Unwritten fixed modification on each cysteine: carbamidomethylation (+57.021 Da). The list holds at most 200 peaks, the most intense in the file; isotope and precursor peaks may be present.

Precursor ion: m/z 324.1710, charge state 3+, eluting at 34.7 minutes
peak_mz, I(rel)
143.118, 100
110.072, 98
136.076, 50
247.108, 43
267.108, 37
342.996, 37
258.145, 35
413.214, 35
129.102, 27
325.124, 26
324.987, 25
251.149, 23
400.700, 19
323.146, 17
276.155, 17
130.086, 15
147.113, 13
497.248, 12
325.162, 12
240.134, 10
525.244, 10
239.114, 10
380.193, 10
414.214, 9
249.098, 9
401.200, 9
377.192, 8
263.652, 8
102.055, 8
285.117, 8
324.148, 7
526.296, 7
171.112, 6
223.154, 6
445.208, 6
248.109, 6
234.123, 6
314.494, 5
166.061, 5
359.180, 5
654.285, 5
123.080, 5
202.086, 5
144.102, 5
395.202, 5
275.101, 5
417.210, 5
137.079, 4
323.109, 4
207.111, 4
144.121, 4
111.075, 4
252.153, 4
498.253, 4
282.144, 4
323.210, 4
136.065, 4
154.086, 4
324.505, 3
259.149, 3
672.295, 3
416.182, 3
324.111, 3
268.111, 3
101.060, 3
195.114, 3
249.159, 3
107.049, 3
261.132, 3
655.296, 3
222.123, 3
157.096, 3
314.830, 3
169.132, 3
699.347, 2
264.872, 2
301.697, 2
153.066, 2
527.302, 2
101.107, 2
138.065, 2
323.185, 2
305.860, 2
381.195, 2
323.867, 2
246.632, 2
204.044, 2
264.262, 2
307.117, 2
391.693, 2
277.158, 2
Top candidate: GLE(-18.01)YLHEK
ID confidence: good
Modified residues: dehydration on E3
Elemental formula: C45H67N11O13
Calculated monoisotopic mass: 969.4920 Da
Precursor error: -0.8 ppm
Explained intensity: 70%
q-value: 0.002
Observed mass: 969.491 Da
Order not shown by the fragments: G1-L2
Fragment annotation:
- 101.107: immonium K
- 102.055: immonium E
- 110.072: immonium H
- 111.075: immonium H isotope
- 129.102: y1-H2O
- 130.086: y1-NH3
- 136.076: immonium Y
- 137.079: immonium Y isotope
- 143.118: a2
- 144.121: a2 isotope
- 147.113: y1
- 171.112: b2
- 207.111: y3++
- 223.154: internal LH-CO
- 239.114: internal HE-CO
- 247.108: internal E(-18.01)Y-CO
- 248.109: internal E(-18.01)Y-CO isotope
- 249.098: internal HE-H2O
- 251.149: internal LH
- 252.153: internal LH isotope
- 258.145: y2-H2O
- 259.149: y2-H2O isotope
- 263.652: y4++
- 267.108: internal HE
- 268.111: internal HE isotope
- 275.101: internal E(-18.01)Y
- 276.155: y2
- 277.158: y2 isotope
- 282.144: b3
- 380.193: internal LHE
- 381.195: internal LHE isotope
- 391.693: y6-H2O++
- 395.202: y3-H2O
- 400.700: y6++
- 401.200: y6++ isotope
- 413.214: y3
- 414.214: internal YLH
- 417.210: a4
- 445.208: b4
- 525.244: internal E(-18.01)YLH
- 526.296: y4
- 527.302: y4 isotope

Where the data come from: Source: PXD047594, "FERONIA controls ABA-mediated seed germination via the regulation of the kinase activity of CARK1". The sample analysed here came from Arabidopsis thaliana. Proteins were cut into peptides with trypsin. Tandem mass spectra were obtained on Q Exactive HF by means of HCD fragmentation.